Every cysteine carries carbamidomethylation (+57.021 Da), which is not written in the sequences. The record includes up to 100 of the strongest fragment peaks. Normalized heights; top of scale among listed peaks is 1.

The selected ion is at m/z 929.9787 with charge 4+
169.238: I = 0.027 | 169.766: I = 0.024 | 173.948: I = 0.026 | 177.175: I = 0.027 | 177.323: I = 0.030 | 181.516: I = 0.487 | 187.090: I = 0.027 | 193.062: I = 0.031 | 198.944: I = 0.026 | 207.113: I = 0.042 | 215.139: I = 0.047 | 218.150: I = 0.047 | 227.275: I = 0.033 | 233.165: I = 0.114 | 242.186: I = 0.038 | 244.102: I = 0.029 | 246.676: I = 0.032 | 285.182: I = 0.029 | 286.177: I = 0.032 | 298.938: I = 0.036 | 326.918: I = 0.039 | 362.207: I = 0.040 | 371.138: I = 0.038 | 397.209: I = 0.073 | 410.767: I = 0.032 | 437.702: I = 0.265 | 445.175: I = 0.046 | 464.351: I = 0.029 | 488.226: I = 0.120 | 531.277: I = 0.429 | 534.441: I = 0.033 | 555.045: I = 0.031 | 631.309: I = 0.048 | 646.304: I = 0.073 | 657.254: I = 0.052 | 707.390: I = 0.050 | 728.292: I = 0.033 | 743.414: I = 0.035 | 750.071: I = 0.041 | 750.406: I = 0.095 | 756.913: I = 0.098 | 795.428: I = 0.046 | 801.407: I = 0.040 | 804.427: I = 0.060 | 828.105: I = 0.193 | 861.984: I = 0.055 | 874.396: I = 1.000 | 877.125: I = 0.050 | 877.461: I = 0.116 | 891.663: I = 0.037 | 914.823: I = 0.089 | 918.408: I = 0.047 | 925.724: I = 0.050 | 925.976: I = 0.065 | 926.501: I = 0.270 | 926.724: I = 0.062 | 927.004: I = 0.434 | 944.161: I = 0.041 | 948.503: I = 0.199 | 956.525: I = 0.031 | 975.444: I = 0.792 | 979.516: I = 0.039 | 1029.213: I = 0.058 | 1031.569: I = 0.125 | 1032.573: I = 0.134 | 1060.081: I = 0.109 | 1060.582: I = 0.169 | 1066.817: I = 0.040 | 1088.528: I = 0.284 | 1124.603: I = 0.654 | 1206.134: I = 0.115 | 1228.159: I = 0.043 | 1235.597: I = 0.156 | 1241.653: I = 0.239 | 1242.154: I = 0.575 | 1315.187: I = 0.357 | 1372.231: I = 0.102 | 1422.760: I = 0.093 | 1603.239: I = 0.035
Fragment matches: 218.150 (y2), 531.277 (y5), 646.304 (y6), 874.396 (y8), 437.702 (y8++), 975.444 (y9), 488.226 (y9++), 1088.528 (y10), 1235.597 (y11), 242.186 (b2), 743.414 (b6), 956.525 (b9), 756.913 (b14++), 861.984 (b16++), 926.501 (b17++), 1031.569 (b19++), 1060.081 (b20++), 1124.603 (b21++), 750.071 (b21+++), 1206.134 (b22++), 804.427 (b22+++), 1241.653 (b23++), 828.105 (b23+++), 1315.187 (b24++), 877.125 (b24+++), 914.823 (b25+++), 948.503 (b26+++), 925.724 (precursor-NH3++++), 215.139 (int(IT)), 362.207 (int(FIT)), 397.209 (int(EPLG)), 445.175 (int(TPMD)), 631.309 (int(PLGEYA)), 657.254 (int(PMDPSE)), 750.406 (b21+++ 13C), 877.461 (b24+++ 13C), 925.976 (precursor-NH3++++ 13C), 927.004 (b17++ 13C), 1060.582 (b20++ 13C), 1242.154 (b23++ 13C)
Sequences that fit:
  LKEVCLGGVEALSRPLEPLGEYAFITPMDPSEAK, firm
PTMs: only the fixed ones; Chemical formula: C166H266N40O52S2; Protein: Cilia- and flagella-associated protein 43 (CHLRE_08g374700v5, A0A2K3DHL8); Protein positions: 1256-1289; Measured neutral mass: 3715.886 Da; Residues the ladder does not order: L1-K2, E3-L6, G7-V9, E10-R14, P15-L16, P18-L19, P27-M28, P30-E32, A33-K34

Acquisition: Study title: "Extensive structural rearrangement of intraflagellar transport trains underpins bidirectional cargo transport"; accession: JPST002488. organism=Chlamydomonas reinhardtii. Deciliated cilia cross-linked in situ with 1 mM DSSO, acetone precipitated, reduced, alkylated, digested with trypsin/LysC, C18 desalted, fractionated by Superdex 30 size exclusion chromatography; Orbitrap Eclipse LC-MS with FAIMS at several compensation voltages. Conditions of this sample: strain: CC-4422 (dhc1b-3, mt+); genotype: dhc1b-3 temperature-sensitive dynein-2 heavy chain mutant; material: cilia; treatment: 34 °C for 10 hours, in situ DSSO cross-linking; medium: Tris-acetate-phosphate (TAP); extract: DSSO cross-linked peptides, size exclusion chromatography fraction; fraction: SEC B2. Peptides were produced with trypsin as the protease. These spectra were measured on Orbitrap Eclipse.